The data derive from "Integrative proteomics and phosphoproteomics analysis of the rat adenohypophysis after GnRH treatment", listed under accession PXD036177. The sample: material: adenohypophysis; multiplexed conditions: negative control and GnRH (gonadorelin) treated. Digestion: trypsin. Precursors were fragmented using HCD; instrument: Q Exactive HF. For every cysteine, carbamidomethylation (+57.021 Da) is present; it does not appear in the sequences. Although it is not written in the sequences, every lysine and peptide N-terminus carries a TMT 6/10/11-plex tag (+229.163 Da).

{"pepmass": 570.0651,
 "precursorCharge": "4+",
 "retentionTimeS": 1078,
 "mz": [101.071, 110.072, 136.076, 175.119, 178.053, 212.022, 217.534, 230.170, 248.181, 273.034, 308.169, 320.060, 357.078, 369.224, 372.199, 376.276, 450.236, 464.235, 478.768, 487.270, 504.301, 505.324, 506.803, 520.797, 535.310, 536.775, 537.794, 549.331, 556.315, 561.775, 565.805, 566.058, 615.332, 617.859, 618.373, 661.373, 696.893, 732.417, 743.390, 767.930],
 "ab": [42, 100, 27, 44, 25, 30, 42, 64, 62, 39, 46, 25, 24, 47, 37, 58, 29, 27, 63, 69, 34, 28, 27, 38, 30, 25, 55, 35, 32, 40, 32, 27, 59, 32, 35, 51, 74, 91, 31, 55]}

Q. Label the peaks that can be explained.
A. 110.072 (H immonium), 732.417 (y11(2+)), 696.893 (y10(2+)), 487.270 (b3), 230.170 (intact tag), 615.332 (b4), 767.930 (y12(2+)), 661.373 (y9(2+)), 369.224 (y3), 175.119 (y1), 101.071 (Q immonium), 549.331 (y7(2+)), 617.859 (y8(2+)), 565.805 (parent-NH3(4+)), 743.390 (b5), 566.058 (parent-NH3(4+)+i)

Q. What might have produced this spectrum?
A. AGEQQAAASHELKEPPR (high, 99%)

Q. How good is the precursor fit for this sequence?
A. The calculated m/z is 570.0642, so the error is +1.5 ppm.